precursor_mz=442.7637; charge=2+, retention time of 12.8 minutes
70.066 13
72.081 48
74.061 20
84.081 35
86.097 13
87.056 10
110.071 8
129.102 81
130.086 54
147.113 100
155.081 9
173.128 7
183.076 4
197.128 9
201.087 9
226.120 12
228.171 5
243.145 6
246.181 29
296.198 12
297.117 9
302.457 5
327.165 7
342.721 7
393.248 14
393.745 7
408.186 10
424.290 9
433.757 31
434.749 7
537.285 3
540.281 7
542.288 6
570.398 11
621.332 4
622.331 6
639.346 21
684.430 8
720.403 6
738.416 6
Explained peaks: [(147.113, "y(1) +K"), (246.181, "y(2) +V"), (570.398, "y(5) +KPV"), (342.721, "y(6)^2 +N"), (393.248, "y(7)^2 +T"), (201.087, "b(2) +(ac)-GT"), (540.281, "b(5) +NKP"), (639.346, "b(6) +V"), (738.416, "b(7) +V"), (129.102, "y(1)-H2O"), (130.086, "y(1)-NH3"), (228.171, "y(2)-H2O"), (424.290, "y(4)-H2O"), (183.076, "b(2)-H2O"), (297.117, "b(3)-H2O"), (621.332, "b(6)-H2O"), (720.403, "b(7)-H2O"), (433.757, "precursor-H2O^2"), (197.128, "PV internal"), (243.145, "NK internal"), (296.198, "PVV internal"), (70.066, "imm. P"), (72.081, "imm. V"), (74.061, "imm. T"), (84.081, "imm. K-NH3"), (87.056, "imm. N")]
Leading candidate: (ac)-GTNKPVVK (very strong, 99%)
Elemental formula: C39H69N11O12
Monoisotopic mass: 883.5127 Da
Explained intensity: 84%
Bond coverage: 6 of 7
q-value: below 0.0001
Protein's organism: Nasonia vitripennis
Residues whose order the peaks leave open: K4-P5

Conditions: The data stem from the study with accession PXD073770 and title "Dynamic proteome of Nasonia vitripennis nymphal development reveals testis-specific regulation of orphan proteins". Organism of origin: Nasonia vitripennis. Proteins were subjected to digestion with trypsin. The mass spectrometer was Q Exactive HF.